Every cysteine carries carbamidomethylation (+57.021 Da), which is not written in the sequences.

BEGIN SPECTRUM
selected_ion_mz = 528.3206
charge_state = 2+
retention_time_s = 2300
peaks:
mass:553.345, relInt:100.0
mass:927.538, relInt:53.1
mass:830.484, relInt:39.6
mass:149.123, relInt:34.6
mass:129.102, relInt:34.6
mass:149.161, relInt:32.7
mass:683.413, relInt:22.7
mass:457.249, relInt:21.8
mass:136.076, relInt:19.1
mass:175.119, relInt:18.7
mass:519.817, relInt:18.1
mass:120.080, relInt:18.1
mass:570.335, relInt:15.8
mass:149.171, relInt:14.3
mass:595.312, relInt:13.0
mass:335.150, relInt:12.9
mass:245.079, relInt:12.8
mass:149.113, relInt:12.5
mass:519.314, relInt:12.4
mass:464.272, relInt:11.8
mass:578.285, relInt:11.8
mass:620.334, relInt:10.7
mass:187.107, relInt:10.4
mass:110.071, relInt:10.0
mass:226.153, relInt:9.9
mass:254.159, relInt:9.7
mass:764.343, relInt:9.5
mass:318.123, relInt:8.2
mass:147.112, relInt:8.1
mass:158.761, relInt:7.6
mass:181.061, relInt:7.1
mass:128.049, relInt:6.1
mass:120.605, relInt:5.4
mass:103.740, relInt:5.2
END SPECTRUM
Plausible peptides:
- KPFLLGPQR (prob. 0.99)
Monoisotopic mass: 1054.6287 Da
Share of listed intensity explained: 35%
Backbone bonds with an ion: 6 of 8
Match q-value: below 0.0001
From protein: Rab11 family-interacting protein 2 (RAB11FIP2, Q7L804)
Location: 213-221
Protein's organism: Homo sapiens
Neutral mass: 1054.627 Da
Order not fixed by the main ion series: G6-Q8
Peak assignments: 120.080 [imm F] | 175.119 [y1] | 226.153 [b2] | 457.249 [y4] | 464.272 [y8²⁺] | 519.314 [prec-H2O²⁺] | 570.335 [y5] | 683.413 [y6] | 830.484 [y7] | 927.538 [y8]

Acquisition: The material is from Homo sapiens. Digested with trypsin. Acquired on Orbitrap Fusion Lumos.